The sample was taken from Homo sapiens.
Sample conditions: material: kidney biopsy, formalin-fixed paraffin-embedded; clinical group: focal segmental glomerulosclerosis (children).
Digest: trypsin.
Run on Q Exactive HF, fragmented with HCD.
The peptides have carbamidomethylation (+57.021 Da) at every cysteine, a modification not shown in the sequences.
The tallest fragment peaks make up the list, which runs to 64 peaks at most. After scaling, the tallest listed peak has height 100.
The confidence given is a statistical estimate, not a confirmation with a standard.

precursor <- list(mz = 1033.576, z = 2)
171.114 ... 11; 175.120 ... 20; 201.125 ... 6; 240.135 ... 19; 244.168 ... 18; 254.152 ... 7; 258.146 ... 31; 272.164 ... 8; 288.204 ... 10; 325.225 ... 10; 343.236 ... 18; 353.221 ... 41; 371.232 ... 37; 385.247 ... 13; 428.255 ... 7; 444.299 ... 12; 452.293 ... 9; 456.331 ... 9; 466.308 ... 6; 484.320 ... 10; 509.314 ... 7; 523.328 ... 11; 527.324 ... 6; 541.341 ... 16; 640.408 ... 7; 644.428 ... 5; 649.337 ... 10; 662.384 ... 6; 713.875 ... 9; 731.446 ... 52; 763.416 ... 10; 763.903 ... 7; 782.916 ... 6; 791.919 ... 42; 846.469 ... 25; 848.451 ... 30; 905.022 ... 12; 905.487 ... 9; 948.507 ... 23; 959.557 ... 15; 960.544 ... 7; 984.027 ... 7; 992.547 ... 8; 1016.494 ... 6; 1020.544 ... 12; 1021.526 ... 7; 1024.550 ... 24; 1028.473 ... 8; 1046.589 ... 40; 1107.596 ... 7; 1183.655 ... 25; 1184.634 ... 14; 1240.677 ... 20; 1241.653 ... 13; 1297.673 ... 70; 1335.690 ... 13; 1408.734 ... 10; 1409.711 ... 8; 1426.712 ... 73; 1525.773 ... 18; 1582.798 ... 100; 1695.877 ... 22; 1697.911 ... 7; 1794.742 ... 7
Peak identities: 175.12 = y1 +R; 288.20 = y2 +L; 444.30 = y4 +GV; 731.45 = y7 +SSL; 846.47 = y8 +D; 959.56 = y9 +I; 1046.59 = y10 +S; 1183.66 = y11 +H; 1240.68 = y12 +G; 1297.67 = y13 +G; 649.34 = y13^2; 1426.71 = y14 +E; 713.88 = y14^2; 1525.77 = y15 +V; 763.42 = y15^2; 1582.80 = y16 +G; 791.92 = y16^2; 1695.88 = y17 +I; 848.45 = y17^2; 948.51 = y19^2 +SL; 984.03 = y20^2 +A; 171.11 = b2 +VA; 258.15 = b3 +S; 371.23 = b4 +L; 484.32 = b5 +I; 541.34 = b6 +G; 640.41 = b7 +V; 1020.54 = b11; 1107.60 = b12 +S; 1335.69 = b14 +ID; 1408.73 = y14-H2O; 1409.71 = y14-NH3; 782.92 = y16-H2O^2; 240.14 = b3-H2O; 353.22 = b4-H2O; 466.31 = b5-H2O; 523.33 = b6-H2O; 343.24 = a4; 1024.55 = parent-H2O^2; 201.13 = int SL; 254.15 = int ASL-H2O; 272.16 = int ASL; 385.25 = int ASLI
Interpretation: VASLIGVEGGHSIDSSLGVLR, probability 99%
Formula: C89H152N26O30
Calculated mass: 2065.1168 Da
Share of listed intensity explained: 84%
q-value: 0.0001
Organism: Homo sapiens
Neutral mass: 2065.137 Da
Order taken from the database: S15-L17, G18-V19